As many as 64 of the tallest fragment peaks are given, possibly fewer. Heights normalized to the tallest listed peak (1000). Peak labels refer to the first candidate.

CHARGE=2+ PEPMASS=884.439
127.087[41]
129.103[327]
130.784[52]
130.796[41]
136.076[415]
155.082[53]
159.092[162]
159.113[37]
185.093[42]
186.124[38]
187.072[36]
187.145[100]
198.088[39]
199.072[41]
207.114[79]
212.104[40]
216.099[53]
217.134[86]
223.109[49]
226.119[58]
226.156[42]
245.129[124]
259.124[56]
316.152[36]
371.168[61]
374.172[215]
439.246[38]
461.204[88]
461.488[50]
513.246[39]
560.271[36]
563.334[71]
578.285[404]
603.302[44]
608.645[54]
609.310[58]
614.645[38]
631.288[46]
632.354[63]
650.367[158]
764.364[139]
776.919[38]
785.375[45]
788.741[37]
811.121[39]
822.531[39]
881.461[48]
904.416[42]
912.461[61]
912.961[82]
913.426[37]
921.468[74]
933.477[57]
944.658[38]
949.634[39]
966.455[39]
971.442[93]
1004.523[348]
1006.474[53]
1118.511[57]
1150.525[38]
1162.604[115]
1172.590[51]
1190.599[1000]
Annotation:
m/z 578.285: y5
m/z 764.364: y6
m/z 1118.511: y10
m/z 563.334: b6
m/z 650.367: b7
m/z 933.477: b10
m/z 1004.523: b11
m/z 1190.599: b12
m/z 316.152: y3-H2O
m/z 560.271: y5-H2O
m/z 632.354: b7-H2O
m/z 1172.590: b12-H2O
m/z 1162.604: a12
m/z 127.087: internal-PG-CO
m/z 155.082: internal-PG
m/z 185.093: internal-SP
m/z 187.072: internal-GE
m/z 217.134: internal-PF-CO
m/z 245.129: internal-PF
m/z 374.172: internal-PFE
m/z 461.204: internal-PFES
m/z 159.092: immonium W
Rank 1: HLAGALSPGEAWPFESV (confidence 90%)
Mods: none
Elemental formula: C82H118N20O24
Calculated monoisotopic mass: 1766.8628 Da
Cleavages seen: 5 of 16
Species: Homo sapiens

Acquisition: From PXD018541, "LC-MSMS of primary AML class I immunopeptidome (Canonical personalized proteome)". The sample comes from Homo sapiens. Sample details: material: xenograft tumor from NSG mouse; clinical group: acute myeloid leukemia; extract: MHC class I peptides. The experiment did not involve protease digestion of the sample. The instrument in this experiment was Q Exactive HF.